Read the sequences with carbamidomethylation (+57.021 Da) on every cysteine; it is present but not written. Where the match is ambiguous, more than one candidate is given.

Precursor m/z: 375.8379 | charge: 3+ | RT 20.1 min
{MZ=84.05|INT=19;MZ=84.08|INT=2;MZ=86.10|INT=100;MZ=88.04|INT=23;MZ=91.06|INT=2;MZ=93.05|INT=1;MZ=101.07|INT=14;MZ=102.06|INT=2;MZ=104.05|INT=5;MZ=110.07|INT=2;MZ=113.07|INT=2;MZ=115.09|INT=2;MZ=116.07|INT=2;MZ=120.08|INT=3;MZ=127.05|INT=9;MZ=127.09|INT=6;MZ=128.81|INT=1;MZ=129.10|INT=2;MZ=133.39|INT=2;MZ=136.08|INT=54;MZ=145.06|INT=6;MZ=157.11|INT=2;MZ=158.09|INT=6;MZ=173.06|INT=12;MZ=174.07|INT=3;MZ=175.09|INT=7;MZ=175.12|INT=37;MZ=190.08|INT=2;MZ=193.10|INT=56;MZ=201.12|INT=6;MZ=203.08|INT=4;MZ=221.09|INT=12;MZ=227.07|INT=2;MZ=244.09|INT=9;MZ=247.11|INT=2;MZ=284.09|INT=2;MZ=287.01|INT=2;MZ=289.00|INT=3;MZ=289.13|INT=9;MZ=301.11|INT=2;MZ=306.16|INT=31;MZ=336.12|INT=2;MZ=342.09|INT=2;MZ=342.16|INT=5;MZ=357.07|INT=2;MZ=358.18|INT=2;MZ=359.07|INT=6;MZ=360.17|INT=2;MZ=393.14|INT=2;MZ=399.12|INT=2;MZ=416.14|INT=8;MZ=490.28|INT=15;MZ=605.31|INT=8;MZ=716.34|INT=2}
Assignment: GYGDQDLAMR
How sure: 99%
Could also be: none
PTMs: none | Formula: C46H72N14O17S | Calculated monoisotopic mass: 1124.4921 Da | Precursor mass error: -0.2 ppm | Cleavages seen: 6 of 9 | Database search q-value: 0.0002 | From protein: Soluble lytic murein transglycosylase SdpA (sdpA, A0A0H3C7P1) | Precursor neutral mass: 1124.492 Da
Marked peaks: immonium Q-NH3 84.05; immonium L/I 86.10; immonium D 88.04; immonium Q 101.07; immonium M 104.05; immonium Y 136.08; int GD-CO 145.06; y1-H2O 157.11; y1-NH3 158.09; int GD 173.06; y1 175.12; a2 193.10; b2-H2O 203.08; b2 221.09; int DQ 244.09; y2-NH3 289.13; int GDQ 301.11; y2 306.16; int YGD 336.12; y6-H2O++ 358.18; y3-NH3 360.17; b4 393.14; int GDQD 416.14; y4 490.28; y5 605.31; y6-NH3 716.34

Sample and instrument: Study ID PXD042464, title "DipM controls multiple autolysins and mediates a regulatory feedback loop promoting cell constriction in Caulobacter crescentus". This one is from Caulobacter vibrioides. Recorded for this sample: strain: NA1000 derivative; material: cells; extract: anti-FLAG co-immunoprecipitation after formaldehyde crosslinking. Digestion was done with trypsin. The peptide ions were fragmented by HCD; the mass spectrometer was Q Exactive Plus.